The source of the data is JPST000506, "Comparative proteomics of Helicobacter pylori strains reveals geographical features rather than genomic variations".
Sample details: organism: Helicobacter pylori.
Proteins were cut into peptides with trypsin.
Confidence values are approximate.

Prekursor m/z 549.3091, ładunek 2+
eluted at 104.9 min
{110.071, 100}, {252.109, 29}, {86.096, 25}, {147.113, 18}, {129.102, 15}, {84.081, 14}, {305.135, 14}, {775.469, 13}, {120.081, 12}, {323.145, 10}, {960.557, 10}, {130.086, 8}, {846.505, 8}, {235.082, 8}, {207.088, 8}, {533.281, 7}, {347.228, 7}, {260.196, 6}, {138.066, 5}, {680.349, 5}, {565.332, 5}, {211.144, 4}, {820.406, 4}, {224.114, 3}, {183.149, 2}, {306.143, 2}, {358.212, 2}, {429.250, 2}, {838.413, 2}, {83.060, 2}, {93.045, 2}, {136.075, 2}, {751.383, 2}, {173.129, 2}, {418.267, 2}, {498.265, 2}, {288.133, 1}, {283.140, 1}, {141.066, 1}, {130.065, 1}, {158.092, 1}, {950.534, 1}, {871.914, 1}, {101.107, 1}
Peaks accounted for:
* 147.113 = y1
* 260.196 = y2
* 347.228 = y3
* 418.267 = y4
* 565.332 = y5
* 775.469 = y7
* 846.505 = y8
* 960.557 = y9
* 252.109 = b2
* 323.145 = b3
* 533.281 = b5
* 680.349 = b6
* 751.383 = b7
* 838.413 = b8
* 129.102 = y1-H2O
* 130.086 = y1-NH3
* 235.082 = b2-NH3
* 305.135 = b3-H2O
* 820.406 = b8-H2O
* 224.114 = a2
* 183.149 = internal PI-CO
* 211.144 = internal PI
* 283.140 = internal NAP
* 288.133 = internal FAS-H2O
* 306.143 = internal FAS
* 358.212 = internal PIF
* 429.250 = internal APIF
* 84.081 = immonium K-NH3
* 86.096 = immonium L/I
* 101.107 = immonium K
* 110.071 = immonium H
* 120.081 = immonium F
Shortlist:
- HNAPIFASLK (99%)
Formula: C51H80N14O13 | Theoretical neutral mass: 1096.6029 Da | Precursor mass error: +0.7 ppm | Matched intensity: 93% | Species: Helicobacter pylori | Precursor neutral mass: 1096.604 Da | Residues whose order the peaks leave open: P4-I5